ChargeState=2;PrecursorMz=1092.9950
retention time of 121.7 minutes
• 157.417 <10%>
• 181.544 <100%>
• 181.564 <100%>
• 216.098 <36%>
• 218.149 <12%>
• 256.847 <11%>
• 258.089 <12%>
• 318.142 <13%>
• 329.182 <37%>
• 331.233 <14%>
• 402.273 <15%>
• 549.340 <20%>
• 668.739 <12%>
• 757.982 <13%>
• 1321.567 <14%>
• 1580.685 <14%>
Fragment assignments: b(2) (216.098), y(2) (218.149), b(3) (329.182), y(3) (331.233), y(4) (402.273), y(5) (549.340), y(14) (1580.685)
Peptide call: TNLFEDDDDDEVDLFAIAK, 0.90
Molecular formula: C95H141N21O38
Monoisotopic mass: 2183.9746 Da
Explained intensity: 34%
Bonds covered: 7 of 18
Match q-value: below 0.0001
From protein: WASH complex subunit 2 (Washc2, Q6PGL7)

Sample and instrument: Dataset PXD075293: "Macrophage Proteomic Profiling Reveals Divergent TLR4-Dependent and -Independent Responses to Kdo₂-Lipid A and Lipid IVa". Sample origin: Mus musculus. Recorded for this sample: strain: immortalized bone-marrow-derived macrophages (iBMDM); material: cells; genotype: wild type; treatment: Pam3CSK4 priming then transfected Kdo2-lipid A (double stimulation); time: 6 h priming then 24 h transfection. Protein cleavage by trypsin. The instrument in this experiment was LTQ Orbitrap Elite; ions were fragmented by HCD.